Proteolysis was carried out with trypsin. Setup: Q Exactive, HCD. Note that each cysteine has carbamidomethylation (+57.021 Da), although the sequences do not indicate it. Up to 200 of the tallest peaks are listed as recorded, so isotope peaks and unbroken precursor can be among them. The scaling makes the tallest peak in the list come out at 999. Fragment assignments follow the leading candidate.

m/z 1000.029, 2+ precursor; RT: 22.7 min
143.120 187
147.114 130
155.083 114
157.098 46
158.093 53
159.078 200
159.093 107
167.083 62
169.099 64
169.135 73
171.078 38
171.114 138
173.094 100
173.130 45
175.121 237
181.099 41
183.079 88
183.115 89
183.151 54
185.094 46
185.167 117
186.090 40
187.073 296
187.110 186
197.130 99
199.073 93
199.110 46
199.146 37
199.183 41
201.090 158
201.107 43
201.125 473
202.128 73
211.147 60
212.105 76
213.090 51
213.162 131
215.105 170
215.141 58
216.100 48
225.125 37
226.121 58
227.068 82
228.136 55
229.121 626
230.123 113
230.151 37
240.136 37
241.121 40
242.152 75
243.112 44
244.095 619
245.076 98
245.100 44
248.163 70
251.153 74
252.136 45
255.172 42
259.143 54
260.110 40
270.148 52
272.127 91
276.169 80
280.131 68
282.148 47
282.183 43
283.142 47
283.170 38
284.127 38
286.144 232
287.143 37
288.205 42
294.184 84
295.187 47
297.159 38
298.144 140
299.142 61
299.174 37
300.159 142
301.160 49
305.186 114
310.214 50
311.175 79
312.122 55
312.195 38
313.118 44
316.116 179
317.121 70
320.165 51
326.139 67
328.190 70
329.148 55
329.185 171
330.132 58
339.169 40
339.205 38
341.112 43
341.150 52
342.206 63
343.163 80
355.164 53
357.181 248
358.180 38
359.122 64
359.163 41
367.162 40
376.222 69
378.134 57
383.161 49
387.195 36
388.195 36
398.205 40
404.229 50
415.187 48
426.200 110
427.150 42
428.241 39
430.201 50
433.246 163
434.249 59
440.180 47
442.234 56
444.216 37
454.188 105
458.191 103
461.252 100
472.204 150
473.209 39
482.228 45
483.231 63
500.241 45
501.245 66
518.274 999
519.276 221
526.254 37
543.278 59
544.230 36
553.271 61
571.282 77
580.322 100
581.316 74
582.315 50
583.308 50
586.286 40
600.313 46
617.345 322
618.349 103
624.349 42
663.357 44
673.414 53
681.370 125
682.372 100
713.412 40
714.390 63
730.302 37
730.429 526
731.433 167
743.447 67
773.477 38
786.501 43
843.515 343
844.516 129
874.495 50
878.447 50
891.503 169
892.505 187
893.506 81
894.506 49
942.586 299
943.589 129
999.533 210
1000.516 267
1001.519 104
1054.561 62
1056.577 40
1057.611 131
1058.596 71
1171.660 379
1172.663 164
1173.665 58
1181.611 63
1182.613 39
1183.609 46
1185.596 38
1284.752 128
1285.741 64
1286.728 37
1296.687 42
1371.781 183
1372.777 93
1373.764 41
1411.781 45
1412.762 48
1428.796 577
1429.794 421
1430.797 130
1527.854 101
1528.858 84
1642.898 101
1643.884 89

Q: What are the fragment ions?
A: 143.120 (internal-GI-CO) | 157.098 (internal-VG) | 158.093 (y1-NH3) | 159.078 (a2) | 171.114 (internal-GI) | 173.130 (internal-SI-CO) | 175.121 (y1) | 183.115 (internal-SI-H2O) | 185.167 (internal-VI-CO) | 186.090 (internal-GQ) | 187.073 (b2) | 187.110 (internal-DV-CO) | 201.125 (internal-SI) | 202.128 (internal-SI 13C) | 213.162 (internal-VI) | 215.105 (internal-DV) | 216.100 (a3) | 228.136 (internal-IN) | 229.121 (internal-ID) | 230.123 (internal-ID 13C) | 242.152 (internal-AGI) | 243.112 (internal-GGQ) | 244.095 (b3) | 245.100 (b3 13C) | 259.143 (y2-NH3) | 272.127 (internal-DVG) | 276.169 (y2) | 286.144 (internal-GID) | 328.190 (internal-IDV) | 329.148 (internal-NDV) | 329.185 (a4) | 339.169 (b4-H2O) | 343.163 (internal-IND) | 357.181 (b4) | 358.180 (b4 13C) | 359.163 (internal-DVGS) | 404.229 (y3) | 430.201 (internal-SIND) | 442.234 (internal-INDV) | 444.216 (a5) | 461.252 (y4) | 472.204 (b5) | 473.209 (b5 13C) | 501.245 (y5-NH3) | 518.274 (y5) | 519.276 (y5 13C) | 553.271 (b6-H2O) | 571.282 (b6) | 600.313 (y6-NH3) | 617.345 (y6) | 618.349 (y6 13C) | 730.429 (y7) | 731.433 (y7 13C) | 843.515 (y8) | 844.516 (y8 13C) | 942.586 (y9) | 943.589 (y9 13C) | 1057.611 (y10) | 1171.660 (y11) | 1172.663 (y11 13C) | 1173.665 (y11 13C2) | 1284.752 (y12) | 1371.781 (y13) | 1372.777 (y13 13C) | 1411.781 (y14-NH3) | 1428.796 (y14) | 1429.794 (y14 13C) | 1430.797 (y14 13C2) | 1527.854 (y15) | 1528.858 (y15 13C) | 1642.898 (y16)

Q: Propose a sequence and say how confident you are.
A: DAGIDVGSINDVILVGGQTR [0.99]